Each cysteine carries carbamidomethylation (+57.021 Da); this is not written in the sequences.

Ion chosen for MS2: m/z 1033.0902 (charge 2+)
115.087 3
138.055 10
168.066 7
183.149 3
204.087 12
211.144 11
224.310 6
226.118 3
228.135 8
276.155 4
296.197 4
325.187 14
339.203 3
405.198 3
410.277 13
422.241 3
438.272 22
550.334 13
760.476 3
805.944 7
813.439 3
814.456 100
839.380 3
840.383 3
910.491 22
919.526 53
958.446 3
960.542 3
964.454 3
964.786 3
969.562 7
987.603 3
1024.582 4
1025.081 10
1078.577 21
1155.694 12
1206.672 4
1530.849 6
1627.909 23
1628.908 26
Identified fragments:
mz,ion
276.155,y2
405.198,y3
813.439,y7
910.491,y8
1078.577,y10
1206.672,y11
1530.849,y14
1627.909,y15
814.456,y15²⁺
919.526,y17²⁺
228.135,b3
325.187,b4
438.272,b5
987.603,b10
1155.694,b12
805.944,y15-NH3²⁺
960.542,y18-NH3²⁺
410.277,a5
1024.582,p-NH3²⁺
183.149,int. PL-CO
211.144,int. PL
422.241,int. LPPN
550.334,int. PPNLK
1628.908,y15+i
Candidates: {"AGVPLPPNLKPAPPPTIEEK": 0.99}
Modified residues: none | Molecular formula: C96H157N23O27 | Theoretical neutral mass: 2064.1619 Da | Precursor mass error: +1.9 ppm | Share of listed intensity explained: 82% | Source protein: Protein SON (SON, P18583) | Species: Homo sapiens | Precursor neutral mass: 2064.166 Da | Order not shown by the fragments: A1-V3, P7-L9, P11-A12, P14-I17, E19-K20

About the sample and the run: Sample species: Homo sapiens. Recorded for this sample: material: cells; strain: 143B.TK- and its rho0 derivative (mixed); method: SILAC labelling, Q Exactive; silac mix: rho0 cells versus parental 143B.TK- cells. Proteins were subjected to digestion with trypsin. Fragmentation was done with HCD.